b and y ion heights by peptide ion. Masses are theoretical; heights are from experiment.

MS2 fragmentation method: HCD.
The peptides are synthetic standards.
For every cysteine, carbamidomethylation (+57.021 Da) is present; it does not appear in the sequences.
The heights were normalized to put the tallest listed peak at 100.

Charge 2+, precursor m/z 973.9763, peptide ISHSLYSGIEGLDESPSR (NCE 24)
873.9183 100 "y16(2+)"; 1246.5909 98 "y12"; 1409.6543 79 "y13"; 538.2984 55 "b5"; 1159.5590 52 "y11"; 701.3617 51 "b6"; 860.4108 48 "y8"; 989.4534 44 "y9"; 425.2143 41 "b4"; 1609.7704 40 "y15"
338.1823 38 "b3"; 1522.7384 37 "y14"; 1087.5419 35 "b10"; 917.4343 32 "y17(2+)"; 446.2358 31 "y4"; 575.2784 31 "y5"; 690.3053 27 "y6"; 958.4993 27 "b9"; 788.3937 27 "b7"; 175.1190 14 "y1"
359.2037 14 "y3"; 845.4152 12 "b8"; 1372.6743 11 "b13"; 1588.7489 10 "b15"; 1144.5634 9 "b11"; 1257.6473 8 "b12"; 1501.7169 7 "b14"

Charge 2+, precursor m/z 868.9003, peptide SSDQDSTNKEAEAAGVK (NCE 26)
724.3548 100 "y14(2+)"; 1204.6168 43 "y12"; 781.8683 40 "y15(2+)"; 602.8120 32 "y12(2+)"; 445.2769 30 "y5"; 303.2027 28 "y3"; 746.3134 27 "b15(2+)"; 147.1128 24 "y1"; 374.2398 24 "y4"; 660.3255 24 "y13(2+)"
774.3992 23 "y8"; 1292.5237 20 "b12"; 1319.6438 18 "y13"; 645.3566 12 "y7"; 1016.5371 12 "y10"; 795.8475 11 "b16(2+)"; 533.1838 10 "b5"; 1434.5979 10 "b14"; 682.2841 10 "b13(2+)"; 574.3195 9 "y6"
825.3843 9 "y16(2+)"; 1590.6877 8 "b16"; 1117.5848 7 "y11"; 246.1812 6 "y2"

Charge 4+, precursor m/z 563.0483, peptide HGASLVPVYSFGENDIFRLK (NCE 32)
563.3664 100 "y4"; 565.3093 74 "b6"; 466.2408 60 "b5"; 744.8777 58 "y12(2+)"; 842.9383 34 "y14(2+)"; 562.2946 26 "y14(3+)"; 619.8300 23 "y10(2+)"; 663.3461 21 "y11(2+)"; 353.1568 12 "b4"; 1091.5844 12 "y9"
147.1128 11 "y1"; 546.2958 11 "y9(2+)"; 794.4119 10 "y13(2+)"; 676.4504 10 "y5"; 905.5203 8 "y7"; 266.1248 8 "b3"; 1325.6848 8 "y11"; 1238.6528 7 "y10"; 260.1969 6 "y2"; 195.0876 6 "b2"
416.2980 5 "y3"; 331.6847 5 "b7(2+)"

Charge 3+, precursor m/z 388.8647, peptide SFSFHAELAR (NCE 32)
559.3198 100 "y5"; 348.6930 89 "y6(2+)"; 696.3787 35 "y6"; 488.2827 32 "y4"; 359.2401 19 "y3"; 175.1190 18 "y1"; 465.7432 13 "y8(2+)"; 235.1077 8 "b2"; 422.2272 8 "y7(2+)"; 246.1561 4 "y2"
843.4471 3 "y7"; 539.2775 2 "y9(2+)"; 930.4792 1 "y8"

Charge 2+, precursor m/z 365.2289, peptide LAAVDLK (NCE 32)
260.1969 100 "y2"; 616.3665 77 "y6"; 545.3293 74 "y5"; 147.1128 60 "y1"; 185.1284 45 "b2"; 375.2238 40 "y3"; 474.2922 21 "y4"; 470.2609 8 "b5"; 256.1656 8 "b3"

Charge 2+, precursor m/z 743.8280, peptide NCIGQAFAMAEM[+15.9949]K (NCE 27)
275.0808 100 "b2"; 1099.4911 96 "y10"; 1212.5752 40 "y11"; 388.1649 40 "b3"; 914.4110 37 "y8"; 843.3739 33 "y7"; 696.3055 24 "y6"; 494.2279 20 "y4"; 625.2684 16 "y5"; 1042.4696 13 "y9"
294.1482 12 "y2"; 423.1908 8 "y3"; 445.1864 8 "b4"; 644.2820 7 "b6"; 573.2449 5 "b5"; 686.8065 4 "y12(2+)"; 147.1128 3 "y1"; 606.7912 3 "y11(2+)"; 1064.4652 3 "b10"; 862.3876 2 "b8"
791.3505 2 "b7"; 993.4281 2 "b9"; 521.7385 1 "y9(2+)"; 1193.5078 1 "b11"

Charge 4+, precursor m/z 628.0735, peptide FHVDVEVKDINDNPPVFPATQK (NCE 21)
492.7793 100 "y9(2+)"; 763.3677 86 "b13(2+)"; 887.4985 51 "y8"; 691.3774 34 "y6"; 706.3463 27 "b12(2+)"; 544.3090 26 "y5"; 909.9547 12 "b16(2+)"; 272.6581 11 "y5(2+)"; 509.2476 10 "b13(3+)"; 346.1923 8 "y6(2+)"
790.4457 8 "y7"; 541.5985 8 "b14(3+)"; 984.5513 7 "y9"; 285.1346 7 "b2"; 727.3409 7 "b6"; 826.4094 6 "b7"; 573.9494 6 "b15(3+)"; 471.2332 5 "b12(3+)"; 607.3142 5 "y11(2+)"; 444.2529 5 "y8(2+)"
147.1128 4 "y1"; 598.2984 4 "b5"; 499.2299 3 "b4"; 606.9722 3 "b16(3+)"; 860.4205 3 "b15(2+)"; 648.8328 3 "b11(2+)"; 983.4889 3 "b17(2+)"